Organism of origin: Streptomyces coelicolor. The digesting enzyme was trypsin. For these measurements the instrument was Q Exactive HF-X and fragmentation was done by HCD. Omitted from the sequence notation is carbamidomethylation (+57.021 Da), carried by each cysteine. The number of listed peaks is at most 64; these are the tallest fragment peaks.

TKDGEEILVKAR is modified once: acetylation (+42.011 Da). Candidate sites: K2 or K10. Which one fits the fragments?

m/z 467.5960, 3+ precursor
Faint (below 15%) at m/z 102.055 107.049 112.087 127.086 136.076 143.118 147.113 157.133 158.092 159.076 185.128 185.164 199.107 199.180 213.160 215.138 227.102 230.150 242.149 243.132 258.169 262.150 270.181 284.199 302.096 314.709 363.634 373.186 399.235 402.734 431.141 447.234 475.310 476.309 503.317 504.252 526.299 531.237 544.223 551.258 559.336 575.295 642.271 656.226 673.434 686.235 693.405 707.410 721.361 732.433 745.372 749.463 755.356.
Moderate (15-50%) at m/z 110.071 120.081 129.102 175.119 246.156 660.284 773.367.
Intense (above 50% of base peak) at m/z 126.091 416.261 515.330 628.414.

The peptide is TKDGEEILVK(+42.01)AR; the site is K10. Take y3 at 416.261, y4 at 515.330 and y5 at 628.414: this evidence fits K10 and not K2.

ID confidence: near certain
Fragment assignments: 102.055 = imm(E) | 112.087 = imm(R-NH3) | 126.091 = imm(K(ac)-NH3) | 143.118 = imm(K(ac)) | 158.092 = y1-NH3 | 175.119 = y1 | 185.164 = int(LV-CO) | 213.160 = int(LV) | 215.138 = int(EI-CO) | 230.150 = b2 | 242.149 = int(K(+42.01)A) | 243.132 = int(EI) | 246.156 = y2 | 258.169 = y4^2+ | 270.181 = int(VK(+42.01)) | 302.096 = int(DGE) | 314.709 = y5^2+ | 399.235 = y3-NH3 | 416.261 = y3 | 431.141 = int(DGEE) | 515.330 = y4 | 531.237 = b5 | 628.414 = y5 | 642.271 = b6-H2O | 660.284 = b6 | 745.372 = a7 | 755.356 = b7-H2O | 773.367 = b7